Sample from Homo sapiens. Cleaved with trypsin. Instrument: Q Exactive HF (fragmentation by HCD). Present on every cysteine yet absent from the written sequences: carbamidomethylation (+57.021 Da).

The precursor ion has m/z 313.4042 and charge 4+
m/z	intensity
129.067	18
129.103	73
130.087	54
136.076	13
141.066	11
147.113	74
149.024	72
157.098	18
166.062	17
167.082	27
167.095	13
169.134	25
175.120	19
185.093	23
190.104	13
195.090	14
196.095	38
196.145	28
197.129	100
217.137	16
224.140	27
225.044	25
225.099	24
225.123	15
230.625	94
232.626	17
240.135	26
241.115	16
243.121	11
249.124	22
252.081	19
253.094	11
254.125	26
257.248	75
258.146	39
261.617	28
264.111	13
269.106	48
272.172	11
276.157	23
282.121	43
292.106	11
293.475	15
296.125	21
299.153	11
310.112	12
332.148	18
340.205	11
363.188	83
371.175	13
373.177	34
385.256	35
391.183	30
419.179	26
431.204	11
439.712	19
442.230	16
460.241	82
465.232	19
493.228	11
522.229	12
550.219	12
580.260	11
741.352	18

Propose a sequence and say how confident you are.
QLMHSGHPSEK [secure, 99%]

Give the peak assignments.
230.625 y4^2
363.188 y3
460.241 y4
147.113 y1
129.103 y1-H2O
130.087 y1-NH3
282.121 int HSG
258.146 y2-H2O
224.140 b2-H2O
419.179 int HSGH
276.157 y2
439.712 y8^2
741.352 y7
442.230 y4-H2O
293.475 y8^3
225.123 b2-NH3
371.175 y7^2
264.111 int HSG-H2O
580.260 b5-NH3
493.228 b4-NH3
299.153 y5^2
431.204 y8-NH3^2

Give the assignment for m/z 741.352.
The ion observed at m/z 741.352 is y7. It represents the last 7 residues (SGHPSEK), charge 1+.

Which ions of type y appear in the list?
y1, y2, y3, y4, y5, y7 and y8.